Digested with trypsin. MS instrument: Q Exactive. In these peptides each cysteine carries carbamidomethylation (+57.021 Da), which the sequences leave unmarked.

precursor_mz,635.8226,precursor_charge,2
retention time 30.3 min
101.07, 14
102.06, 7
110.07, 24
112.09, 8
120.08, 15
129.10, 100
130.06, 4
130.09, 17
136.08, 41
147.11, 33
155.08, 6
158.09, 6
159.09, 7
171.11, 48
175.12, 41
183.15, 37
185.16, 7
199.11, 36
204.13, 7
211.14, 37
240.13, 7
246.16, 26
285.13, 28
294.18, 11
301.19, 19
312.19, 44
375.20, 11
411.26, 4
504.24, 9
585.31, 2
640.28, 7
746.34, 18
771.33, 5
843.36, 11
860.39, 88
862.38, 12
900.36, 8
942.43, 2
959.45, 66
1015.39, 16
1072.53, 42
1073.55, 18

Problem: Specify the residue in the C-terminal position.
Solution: Residue: arginine (R).

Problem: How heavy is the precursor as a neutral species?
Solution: (m/z − 1.00728) × 2 = 1269.631 Da.

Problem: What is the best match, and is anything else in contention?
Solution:
* TPLVNNQEEAR [near certain, 99%]

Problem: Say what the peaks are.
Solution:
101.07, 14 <imm. Q>
102.06, 7 <imm. E>
110.07, 24 <?>
112.09, 8 <imm. R-17>
120.08, 15 <?>
129.10, 100 <?>
130.06, 4 <?>
130.09, 17 <?>
136.08, 41 <?>
147.11, 33 <?>
155.08, 6 <?>
158.09, 6 <y1-17>
159.09, 7 <?>
171.11, 48 <a2>
175.12, 41 <y1>
183.15, 37 <int PL-28>
185.16, 7 <?>
199.11, 36 <b2>
204.13, 7 <?>
211.14, 37 <int PL>
240.13, 7 <?>
246.16, 26 <y2>
285.13, 28 <?>
294.18, 11 <b3-18>
301.19, 19 <?>
312.19, 44 <b3>
375.20, 11 <y3>
411.26, 4 <b4>
504.24, 9 <y4>
585.31, 2 <y10(2+)>
640.28, 7 <?>
746.34, 18 <y6>
771.33, 5 <?>
843.36, 11 <y7-17>
860.39, 88 <y7>
862.38, 12 <?>
900.36, 8 <?>
942.43, 2 <y8-17>
959.45, 66 <y8>
1015.39, 16 <?>
1072.53, 42 <y9>
1073.55, 18 <?>

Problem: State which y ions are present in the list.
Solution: y1, y2, y3, y4, y6, y7, y8, y9 and y10.